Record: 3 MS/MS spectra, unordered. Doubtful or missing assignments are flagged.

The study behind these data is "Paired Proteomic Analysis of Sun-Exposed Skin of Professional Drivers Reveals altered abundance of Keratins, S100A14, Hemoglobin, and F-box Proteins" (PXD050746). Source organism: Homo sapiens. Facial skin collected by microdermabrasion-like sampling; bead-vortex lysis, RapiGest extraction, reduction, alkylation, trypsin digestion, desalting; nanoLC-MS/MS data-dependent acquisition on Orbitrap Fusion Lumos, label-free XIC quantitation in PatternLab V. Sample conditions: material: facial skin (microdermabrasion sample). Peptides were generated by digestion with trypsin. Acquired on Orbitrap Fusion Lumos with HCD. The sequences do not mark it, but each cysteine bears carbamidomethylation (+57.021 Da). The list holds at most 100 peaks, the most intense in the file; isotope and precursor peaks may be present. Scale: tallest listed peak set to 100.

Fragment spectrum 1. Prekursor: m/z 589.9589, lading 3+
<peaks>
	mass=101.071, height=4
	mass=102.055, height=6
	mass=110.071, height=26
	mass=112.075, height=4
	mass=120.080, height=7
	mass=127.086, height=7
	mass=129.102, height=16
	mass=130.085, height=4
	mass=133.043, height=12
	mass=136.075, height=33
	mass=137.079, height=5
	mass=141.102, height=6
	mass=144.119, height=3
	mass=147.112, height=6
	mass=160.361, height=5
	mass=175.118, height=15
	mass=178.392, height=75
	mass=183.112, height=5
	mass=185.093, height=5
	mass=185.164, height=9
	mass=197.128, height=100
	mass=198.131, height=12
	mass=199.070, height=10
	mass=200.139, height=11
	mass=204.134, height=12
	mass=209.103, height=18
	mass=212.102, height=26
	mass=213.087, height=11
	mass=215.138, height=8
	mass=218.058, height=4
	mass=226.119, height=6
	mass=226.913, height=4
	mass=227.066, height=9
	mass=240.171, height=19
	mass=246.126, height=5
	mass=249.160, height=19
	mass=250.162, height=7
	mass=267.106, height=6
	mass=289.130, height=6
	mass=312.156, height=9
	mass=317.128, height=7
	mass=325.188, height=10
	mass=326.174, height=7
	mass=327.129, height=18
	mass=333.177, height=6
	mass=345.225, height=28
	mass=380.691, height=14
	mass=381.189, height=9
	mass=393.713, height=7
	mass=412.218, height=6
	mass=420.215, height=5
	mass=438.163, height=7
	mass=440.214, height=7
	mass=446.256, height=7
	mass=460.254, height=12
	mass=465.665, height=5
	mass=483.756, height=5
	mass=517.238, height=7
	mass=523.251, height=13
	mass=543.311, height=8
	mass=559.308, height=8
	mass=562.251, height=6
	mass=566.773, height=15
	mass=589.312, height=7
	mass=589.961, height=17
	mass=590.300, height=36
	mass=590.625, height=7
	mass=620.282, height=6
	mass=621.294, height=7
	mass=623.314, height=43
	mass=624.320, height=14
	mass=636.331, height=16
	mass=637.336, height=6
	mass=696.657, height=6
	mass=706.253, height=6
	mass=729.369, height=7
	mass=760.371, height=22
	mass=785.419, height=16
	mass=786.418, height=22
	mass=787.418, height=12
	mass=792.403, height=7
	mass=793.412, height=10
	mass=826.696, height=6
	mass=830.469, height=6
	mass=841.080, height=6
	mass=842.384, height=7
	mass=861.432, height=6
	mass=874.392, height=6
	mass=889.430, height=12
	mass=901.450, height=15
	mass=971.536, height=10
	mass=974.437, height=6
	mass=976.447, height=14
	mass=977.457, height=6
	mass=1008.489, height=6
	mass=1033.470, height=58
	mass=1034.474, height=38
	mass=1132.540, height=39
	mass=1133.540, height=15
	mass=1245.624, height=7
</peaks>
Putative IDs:
1) KHPCCVLSNPDQKGK, probability 0.80
Assigned peaks: 101.071 -> imm Q | 110.071 -> imm H | 129.102 -> y1-H2O | 130.085 -> y1-NH3 | 133.043 -> imm C(cam) | 147.112 -> y1 | 204.134 -> y2 | 393.713 -> y7^2 | 523.251 -> b4 | 543.311 -> y10^2 | 589.961 -> p^3 | 590.300 -> p^3 isotope | 623.314 -> y11^2 | 786.418 -> y7 | 787.418 -> y7 isotope | 1245.624 -> y11

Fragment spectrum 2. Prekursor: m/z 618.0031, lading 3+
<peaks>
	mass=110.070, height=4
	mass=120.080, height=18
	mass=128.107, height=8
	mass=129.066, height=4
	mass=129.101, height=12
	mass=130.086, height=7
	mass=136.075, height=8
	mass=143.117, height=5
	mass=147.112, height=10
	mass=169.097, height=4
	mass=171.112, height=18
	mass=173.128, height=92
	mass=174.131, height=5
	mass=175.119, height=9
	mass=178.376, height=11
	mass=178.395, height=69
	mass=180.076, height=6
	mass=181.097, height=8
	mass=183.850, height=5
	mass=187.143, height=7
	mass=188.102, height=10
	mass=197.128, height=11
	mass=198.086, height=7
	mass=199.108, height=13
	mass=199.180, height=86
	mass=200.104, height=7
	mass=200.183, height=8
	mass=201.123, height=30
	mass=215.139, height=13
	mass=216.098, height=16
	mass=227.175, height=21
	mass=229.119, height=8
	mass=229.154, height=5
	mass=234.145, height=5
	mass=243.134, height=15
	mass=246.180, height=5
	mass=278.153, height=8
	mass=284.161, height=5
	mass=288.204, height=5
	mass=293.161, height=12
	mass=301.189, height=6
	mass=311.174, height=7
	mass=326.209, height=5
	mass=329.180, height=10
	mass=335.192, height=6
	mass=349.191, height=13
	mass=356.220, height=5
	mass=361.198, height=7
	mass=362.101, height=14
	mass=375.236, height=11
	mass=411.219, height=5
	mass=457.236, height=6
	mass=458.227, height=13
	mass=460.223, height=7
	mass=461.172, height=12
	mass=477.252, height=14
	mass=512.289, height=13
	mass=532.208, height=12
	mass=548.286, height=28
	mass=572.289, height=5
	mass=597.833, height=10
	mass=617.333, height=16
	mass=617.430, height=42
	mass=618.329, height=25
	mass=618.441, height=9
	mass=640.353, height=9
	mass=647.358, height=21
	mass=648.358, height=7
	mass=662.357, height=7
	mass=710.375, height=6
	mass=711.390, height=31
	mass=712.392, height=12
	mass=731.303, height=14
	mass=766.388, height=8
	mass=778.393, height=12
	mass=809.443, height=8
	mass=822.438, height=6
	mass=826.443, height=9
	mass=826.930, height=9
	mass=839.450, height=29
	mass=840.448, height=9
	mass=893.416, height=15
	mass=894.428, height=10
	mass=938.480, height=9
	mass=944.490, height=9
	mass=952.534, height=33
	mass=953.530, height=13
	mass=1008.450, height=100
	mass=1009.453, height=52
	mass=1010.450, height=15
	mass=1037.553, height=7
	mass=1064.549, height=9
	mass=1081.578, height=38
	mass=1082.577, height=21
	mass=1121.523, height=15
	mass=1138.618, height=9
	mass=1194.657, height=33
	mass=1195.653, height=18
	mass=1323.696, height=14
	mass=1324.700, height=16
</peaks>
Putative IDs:
1) TVNTLEIELQAQHSLR, probability 0.99
Modified residues: none
Monoisotopic mass: 1850.9850 Da
Assigned peaks: 110.070 -> imm H | 173.128 -> a2 | 174.131 -> a2 isotope | 175.119 -> y1 | 201.123 -> b2 | 288.204 -> y2 | 311.174 -> int NTL-H2O | 329.180 -> int NTL | 356.220 -> int LEI | 375.236 -> y3 | 411.219 -> y7-H2O^2 | 458.227 -> int NTLE | 512.289 -> y4 | 597.833 -> y10^2 | 640.353 -> y5 | 662.357 -> y11^2 | 711.390 -> y6 | 712.392 -> y6 isotope | 826.443 -> y14^2 | 839.450 -> y7 | 840.448 -> y7 isotope | 952.534 -> y8 | 953.530 -> y8 isotope | 1064.549 -> y9-NH3 | 1081.578 -> y9 | 1082.577 -> y9 isotope | 1194.657 -> y10 | 1195.653 -> y10 isotope | 1323.696 -> y11 | 1324.700 -> y11 isotope
Looks chimeric with: LIDDMVAQAMK/2 at m/z 617.81, with 147.112 -> y1 | 227.175 -> b2 | 278.153 -> y2 | 349.191 -> y3 | 477.252 -> y4 | 548.286 -> y5 | 647.358 -> y6 | 778.393 -> y7 | 1008.450 -> y9

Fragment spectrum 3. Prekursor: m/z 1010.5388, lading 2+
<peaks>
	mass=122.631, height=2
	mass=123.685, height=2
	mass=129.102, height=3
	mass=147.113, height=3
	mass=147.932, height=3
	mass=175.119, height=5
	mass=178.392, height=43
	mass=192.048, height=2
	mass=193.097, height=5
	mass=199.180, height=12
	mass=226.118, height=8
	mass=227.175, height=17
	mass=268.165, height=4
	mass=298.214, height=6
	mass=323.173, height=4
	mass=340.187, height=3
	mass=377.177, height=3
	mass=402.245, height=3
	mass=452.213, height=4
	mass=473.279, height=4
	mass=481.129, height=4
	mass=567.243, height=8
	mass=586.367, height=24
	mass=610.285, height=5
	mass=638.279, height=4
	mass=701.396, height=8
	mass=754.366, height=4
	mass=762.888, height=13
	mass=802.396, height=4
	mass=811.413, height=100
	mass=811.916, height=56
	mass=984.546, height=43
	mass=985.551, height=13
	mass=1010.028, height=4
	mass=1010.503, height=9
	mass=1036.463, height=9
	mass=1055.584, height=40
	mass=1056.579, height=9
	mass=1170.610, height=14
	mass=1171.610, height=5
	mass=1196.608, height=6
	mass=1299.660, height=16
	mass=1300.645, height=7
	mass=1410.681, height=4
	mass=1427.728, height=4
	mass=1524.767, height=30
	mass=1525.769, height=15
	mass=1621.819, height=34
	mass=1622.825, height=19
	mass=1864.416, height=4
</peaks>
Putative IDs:
1) ILATPPQEDAPSVDIANIR, probability 0.99
Modified residues: none
Monoisotopic mass: 2019.0637 Da
Assigned peaks: 175.119 -> y1 | 199.180 -> a2 | 226.118 -> int PQ | 227.175 -> b2 | 298.214 -> b3 | 323.173 -> int PPQ | 402.245 -> y3 | 452.213 -> int PPQE | 473.279 -> y4 | 567.243 -> int PPQED | 586.367 -> y5 | 638.279 -> int PPQEDA | 701.396 -> y6 | 754.366 -> y14-NH3^2 | 762.888 -> y14^2 | 811.413 -> y15^2 | 811.916 -> y15^2 isotope | 984.546 -> y9 | 985.551 -> y9 isotope | 1055.584 -> y10 | 1056.579 -> y10 isotope | 1170.610 -> y11 | 1171.610 -> y11 isotope | 1299.660 -> y12 | 1410.681 -> y13-NH3 | 1427.728 -> y13 | 1524.767 -> y14 | 1525.769 -> y14 isotope | 1621.819 -> y15 | 1622.825 -> y15 isotope